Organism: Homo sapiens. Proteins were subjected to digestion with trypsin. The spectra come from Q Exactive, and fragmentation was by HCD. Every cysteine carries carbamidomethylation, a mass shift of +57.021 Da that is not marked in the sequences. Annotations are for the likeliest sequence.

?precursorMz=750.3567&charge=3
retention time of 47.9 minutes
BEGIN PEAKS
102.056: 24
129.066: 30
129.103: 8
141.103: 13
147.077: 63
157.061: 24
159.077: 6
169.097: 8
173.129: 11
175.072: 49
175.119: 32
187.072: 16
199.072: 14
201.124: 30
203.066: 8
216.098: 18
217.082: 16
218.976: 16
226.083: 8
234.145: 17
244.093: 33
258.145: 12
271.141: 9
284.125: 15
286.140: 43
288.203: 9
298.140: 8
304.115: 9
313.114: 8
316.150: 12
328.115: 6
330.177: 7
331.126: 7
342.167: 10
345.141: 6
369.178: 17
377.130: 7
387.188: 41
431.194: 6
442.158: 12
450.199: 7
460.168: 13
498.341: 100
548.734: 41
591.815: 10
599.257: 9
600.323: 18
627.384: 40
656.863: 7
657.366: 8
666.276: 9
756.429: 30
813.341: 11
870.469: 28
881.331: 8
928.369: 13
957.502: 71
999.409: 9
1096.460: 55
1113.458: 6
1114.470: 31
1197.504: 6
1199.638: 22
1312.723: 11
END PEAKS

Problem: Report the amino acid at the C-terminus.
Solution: Residue: arginine (R).

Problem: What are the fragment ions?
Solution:
mz,ion
175.119,y1 +R
288.203,y2 +L
498.341,y4 +PL
627.384,y5 +E
756.429,y6 +E
870.469,y7 +N
957.502,y8 +S
1199.638,y9 +K[GG]
600.323,y9^2+
1312.723,y10 +I
656.863,y10^2+
175.072,b2 +SS
377.130,b4 +SD
591.815,y9-17^2+
157.061,b2-18
244.093,b3-18
460.168,b5-18
147.077,a2
199.072,int DT-18
203.066,int SD
216.098,int TN
217.082,int DT
304.115,int SDT
313.114,int DTN-18
330.177,int K[GG]S
331.126,int DTN
345.141,int TNE
102.056,immonium E
657.366,y10^2+ isotope

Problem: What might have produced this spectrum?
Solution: SSSDTNESEIK[GG]SNEEPLLR (99%)

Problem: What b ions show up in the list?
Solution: b2 and b4.

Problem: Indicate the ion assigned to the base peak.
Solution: m/z 498.341 is y4: the last 4 residues (PLLR), charge 1+.